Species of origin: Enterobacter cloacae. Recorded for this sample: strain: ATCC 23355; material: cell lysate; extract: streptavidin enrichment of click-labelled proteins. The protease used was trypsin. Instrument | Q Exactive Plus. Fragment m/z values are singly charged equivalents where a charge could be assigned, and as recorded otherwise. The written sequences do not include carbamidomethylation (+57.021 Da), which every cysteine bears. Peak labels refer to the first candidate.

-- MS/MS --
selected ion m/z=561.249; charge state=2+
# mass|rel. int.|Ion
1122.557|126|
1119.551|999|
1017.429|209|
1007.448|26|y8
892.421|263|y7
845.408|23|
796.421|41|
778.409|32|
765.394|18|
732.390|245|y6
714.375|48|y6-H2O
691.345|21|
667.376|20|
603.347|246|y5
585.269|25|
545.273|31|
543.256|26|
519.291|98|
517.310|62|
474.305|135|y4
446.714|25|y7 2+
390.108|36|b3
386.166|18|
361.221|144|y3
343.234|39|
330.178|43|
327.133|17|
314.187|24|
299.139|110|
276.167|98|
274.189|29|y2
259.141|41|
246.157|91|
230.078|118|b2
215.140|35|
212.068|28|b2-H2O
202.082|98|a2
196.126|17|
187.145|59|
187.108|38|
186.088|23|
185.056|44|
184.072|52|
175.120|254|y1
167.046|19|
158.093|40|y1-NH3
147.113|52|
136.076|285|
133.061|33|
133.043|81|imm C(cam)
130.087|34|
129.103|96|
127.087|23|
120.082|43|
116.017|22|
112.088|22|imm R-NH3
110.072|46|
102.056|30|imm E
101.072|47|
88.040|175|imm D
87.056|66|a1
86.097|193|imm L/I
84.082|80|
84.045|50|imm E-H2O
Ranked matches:
1) NDCEELSVR (very strong)
PTMs: only the fixed ones
Calculated mass: 1120.4819 Da
Share of listed intensity explained: 42%
Cleavages seen: 8 of 8
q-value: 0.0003
Protein: Phosphomethylpyrimidine synthase (thiC, A0A7H8UB75)
Protein positions: 105-113
Species: Enterobacter cloacae
Neutral mass: 1120.483 Da